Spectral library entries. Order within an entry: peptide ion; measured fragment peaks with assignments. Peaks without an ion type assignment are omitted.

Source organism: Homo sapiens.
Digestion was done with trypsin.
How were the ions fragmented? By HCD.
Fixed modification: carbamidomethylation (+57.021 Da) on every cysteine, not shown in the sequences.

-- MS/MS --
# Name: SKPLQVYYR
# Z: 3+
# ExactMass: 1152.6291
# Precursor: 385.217
(175.119 100.0) y1+ / (501.244 90.0) y3+ / (136.075 68.8) immonium Y / (338.182 52.7) y2+ / (600.312 47.2) y4+ / (321.155 28.1) y2-NH3+
(183.149 25.2) internal-PL-CO / (339.201 21.1) internal-PLQ / (711.344 19.8) y5-NH3+ / (216.134 16.2) b2+ / (211.144 14.3) internal-PL / (158.092 12.1) y1-NH3+
(728.370 9.0) y5+ / (537.302 8.6) b5-NH3+ / (484.218 8.4) y3-NH3+ / (409.244 7.0) b4-NH3+ / (554.328 5.1) b5+
Reliability: 98%

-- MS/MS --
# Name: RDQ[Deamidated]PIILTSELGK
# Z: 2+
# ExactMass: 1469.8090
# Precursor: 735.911
(204.134 100.0) y2+ / (317.218 93.8) y3+ / (1154.601 91.0) b10+ / (401.177 68.2) b3+ / (724.401 63.9) b6+ / (1267.692 61.5) b11+
(129.102 52.9) y1-H2O+ / (837.482 50.8) b7+ / (634.340 49.1) y6+ / (272.136 40.3) b2+ / (1070.652 39.3) y10+ / (533.295 34.1) y5+
(747.424 33.6) y7+ / (1324.718 32.7) b12+ / (147.113 32.1) y1+ / (938.531 26.1) b8+ / (186.124 25.6) y2-H2O+ / (611.317 25.1) b5+
(130.086 20.5) y1-NH3+ / (1199.694 16.7) y11+ / (727.402 10.1) precursor-NH3++ / (446.260 9.7) y4+ / (215.139 8.8) internal-LT / (243.133 8.8) internal-EL
(225.124 8.6) internal-EL-H2O / (809.487 7.2) a7+ / (860.515 6.5) y8+ / (583.320 6.2) a5+ / (373.185 5.3) a3+ / (187.107 4.1) y2-NH3+
(197.129 3.9) internal-LT-H2O
Reliability: 99%